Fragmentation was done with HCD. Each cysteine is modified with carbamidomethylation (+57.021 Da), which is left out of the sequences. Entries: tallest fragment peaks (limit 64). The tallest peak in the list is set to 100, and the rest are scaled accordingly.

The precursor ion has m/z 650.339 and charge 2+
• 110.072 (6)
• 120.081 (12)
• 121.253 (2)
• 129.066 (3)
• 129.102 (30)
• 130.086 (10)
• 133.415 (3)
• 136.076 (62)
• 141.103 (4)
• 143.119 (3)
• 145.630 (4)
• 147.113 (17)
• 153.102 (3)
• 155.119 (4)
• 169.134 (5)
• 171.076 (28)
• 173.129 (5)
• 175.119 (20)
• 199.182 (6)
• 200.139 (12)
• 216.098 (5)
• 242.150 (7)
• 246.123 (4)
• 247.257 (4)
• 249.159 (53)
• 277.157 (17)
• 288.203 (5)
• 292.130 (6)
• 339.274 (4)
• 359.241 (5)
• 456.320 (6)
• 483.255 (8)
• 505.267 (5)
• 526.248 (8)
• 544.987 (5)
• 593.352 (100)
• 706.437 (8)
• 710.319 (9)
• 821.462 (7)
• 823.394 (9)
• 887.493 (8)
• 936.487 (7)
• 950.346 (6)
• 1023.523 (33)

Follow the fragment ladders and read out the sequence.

With a charge of 2+, the precursor at m/z 650.339 amounts to 1298.663 Da as a neutral molecule.

y series, read from the C-terminus, starting from water plus a proton (19.018):
y1 175.119: +156.101 = R
y2 288.203: +113.084 = L/I
y3 359.241: +71.038 = A
y5 593.352: +234.111 = maybe A + Y, or F + S, or H + P; order not shown
y6 706.437: +113.085 = L/I
y7 821.462: +115.025 = D
y8 936.487: +115.025 = D
y9 1023.523: +87.036 = S
Remainder from the last y ion to MH+: 276.15 = maybe L/I + Y; order not shown

That gives [gap 276.15]SDDL[gap 234.111]ALR; these steps do not settle the rest. I and L are not distinguished.

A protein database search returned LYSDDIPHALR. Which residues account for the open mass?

- LY: calculated 276.147, observed 276.15
- PH: calculated 234.112, observed 234.111
Its calculated mass is 1298.662 Da, and the precursor gives 1298.663.

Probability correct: 0.99
Explained peaks: 110.072: imm(H), 136.076: imm(Y), 175.119: y1, 249.159: a2, 277.157: b2, 288.203: y2, 359.241: y3, 593.352: y5, 706.437: y6, 821.462: y7, 936.487: y8, 1023.523: y9